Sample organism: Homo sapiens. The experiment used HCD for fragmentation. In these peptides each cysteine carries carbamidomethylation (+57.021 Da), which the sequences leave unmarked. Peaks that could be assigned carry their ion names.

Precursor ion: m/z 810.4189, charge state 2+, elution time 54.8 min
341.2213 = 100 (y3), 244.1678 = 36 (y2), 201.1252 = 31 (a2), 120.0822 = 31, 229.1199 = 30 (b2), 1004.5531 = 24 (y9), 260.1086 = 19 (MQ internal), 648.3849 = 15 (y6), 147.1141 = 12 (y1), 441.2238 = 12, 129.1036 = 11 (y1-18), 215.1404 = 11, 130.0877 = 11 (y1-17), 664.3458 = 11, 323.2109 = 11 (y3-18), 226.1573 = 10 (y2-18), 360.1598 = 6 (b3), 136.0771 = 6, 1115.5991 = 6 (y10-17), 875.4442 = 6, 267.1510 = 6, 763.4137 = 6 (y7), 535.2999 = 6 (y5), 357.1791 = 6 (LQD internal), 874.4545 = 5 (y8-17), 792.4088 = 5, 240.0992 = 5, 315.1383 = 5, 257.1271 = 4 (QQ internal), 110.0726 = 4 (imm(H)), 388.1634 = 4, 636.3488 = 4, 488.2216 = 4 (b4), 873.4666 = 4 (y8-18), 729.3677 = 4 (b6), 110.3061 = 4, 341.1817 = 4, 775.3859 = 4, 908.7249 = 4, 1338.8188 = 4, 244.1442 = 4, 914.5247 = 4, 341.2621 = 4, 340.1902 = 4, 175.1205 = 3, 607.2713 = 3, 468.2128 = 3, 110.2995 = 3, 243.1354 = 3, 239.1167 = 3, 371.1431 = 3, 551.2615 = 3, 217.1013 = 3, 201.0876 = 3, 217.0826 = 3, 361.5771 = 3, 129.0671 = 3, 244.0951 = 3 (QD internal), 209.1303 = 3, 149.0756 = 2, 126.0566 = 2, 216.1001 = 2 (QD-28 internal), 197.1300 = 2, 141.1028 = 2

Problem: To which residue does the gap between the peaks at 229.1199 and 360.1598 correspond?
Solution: Observed difference: 131.0399. Matching residue: methionine (M). Residue mass: 131.0405.

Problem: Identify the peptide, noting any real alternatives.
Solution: DLMQQLQDLGHPPK - 0.99

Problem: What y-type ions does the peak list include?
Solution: y1, y2, y3, y5, y6, y7 and y9.

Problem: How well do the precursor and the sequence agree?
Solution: The m/z calculates to 810.4141, so the error is +5.9 ppm.